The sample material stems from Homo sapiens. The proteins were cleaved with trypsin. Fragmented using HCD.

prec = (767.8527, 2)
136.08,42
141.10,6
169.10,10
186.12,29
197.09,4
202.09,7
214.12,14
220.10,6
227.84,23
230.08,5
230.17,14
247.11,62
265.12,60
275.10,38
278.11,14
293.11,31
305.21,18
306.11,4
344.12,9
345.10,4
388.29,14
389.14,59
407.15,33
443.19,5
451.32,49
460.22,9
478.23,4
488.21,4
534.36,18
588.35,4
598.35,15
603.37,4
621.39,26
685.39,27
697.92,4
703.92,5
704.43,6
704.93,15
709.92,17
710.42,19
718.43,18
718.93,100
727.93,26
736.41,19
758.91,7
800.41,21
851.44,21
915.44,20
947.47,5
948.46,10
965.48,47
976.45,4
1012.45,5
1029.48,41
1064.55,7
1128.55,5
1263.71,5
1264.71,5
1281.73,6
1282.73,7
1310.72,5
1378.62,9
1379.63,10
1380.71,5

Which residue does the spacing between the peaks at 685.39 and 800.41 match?
The difference is 115.02, which corresponds to aspartate (D), residue mass 115.03.

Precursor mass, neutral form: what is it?
Using (m/z − 1.00728) × 2, the mass is 1533.691 Da.

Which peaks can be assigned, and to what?
451.32 -> y1; 598.35 -> y2; 685.39 -> y3; 800.41 -> y4; 915.44 -> y5; 1029.48 -> y6; 1128.55 -> y7; 293.11 -> b2; 407.15 -> b3; 534.36 -> y2-CH4SO; 621.39 -> y3-CH4SO; 736.41 -> y4-CH4SO; 851.44 -> y5-CH4SO; 965.48 -> y6-CH4SO; 1012.45 -> y6-NH3; 1064.55 -> y7-CH4SO; 275.10 -> b2-H2O; 389.14 -> b3-H2O; 488.21 -> b4-H2O; 265.12 -> a2; 345.10 -> internal-NDD; 443.19 -> internal-NVND; 136.08 -> imm. Y; 305.21 -> intact tag

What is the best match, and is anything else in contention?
{"EYNVNDDSM[Oxidation]K[TMTpro]": "99%"}